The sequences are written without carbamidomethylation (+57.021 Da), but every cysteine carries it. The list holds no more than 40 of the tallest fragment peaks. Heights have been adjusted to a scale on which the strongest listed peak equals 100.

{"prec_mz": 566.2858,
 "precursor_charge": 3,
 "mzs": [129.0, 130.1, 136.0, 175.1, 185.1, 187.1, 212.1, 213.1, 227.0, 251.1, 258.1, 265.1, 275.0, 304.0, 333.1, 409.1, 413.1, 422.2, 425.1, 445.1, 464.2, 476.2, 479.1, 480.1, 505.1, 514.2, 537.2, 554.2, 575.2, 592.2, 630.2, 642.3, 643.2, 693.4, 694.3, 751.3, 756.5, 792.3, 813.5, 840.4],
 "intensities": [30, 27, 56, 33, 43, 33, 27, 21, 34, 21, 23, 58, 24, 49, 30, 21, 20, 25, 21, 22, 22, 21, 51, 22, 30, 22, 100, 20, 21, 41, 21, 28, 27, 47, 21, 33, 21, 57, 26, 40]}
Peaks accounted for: {"129.0": "y1-H2O", "136.0": "immonium Y", "185.1": "a2", "258.1": "y2-H2O", "333.1": "y3", "409.1": "b7 2+", "537.2": "y5", "751.3": "y7", "792.3": "y14 2+"}
Possible identities:
  IVNPETYETLGFGEK	90%
Calculated monoisotopic mass: 1695.8356 Da
Bond coverage: 5 of 14
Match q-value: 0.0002
Protein: AMP-dependent synthetase and ligase (Tery_1829, Q114I9)
Measured neutral mass: 1695.836 Da
Order taken from the database: V2-Y7, T9-L10, G11-F12, G13-K15

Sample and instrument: This sample is of Trichodesmium erythraeum IMS101 origin. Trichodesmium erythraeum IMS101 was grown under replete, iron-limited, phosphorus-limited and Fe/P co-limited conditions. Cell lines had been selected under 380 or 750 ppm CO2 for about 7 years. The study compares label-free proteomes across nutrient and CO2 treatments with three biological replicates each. The sample: strain: IMS101. Protein cleavage by trypsin. Data acquired on Orbitrap Fusion. Fragment masses are of low resolution, good to about 0.5 m/z.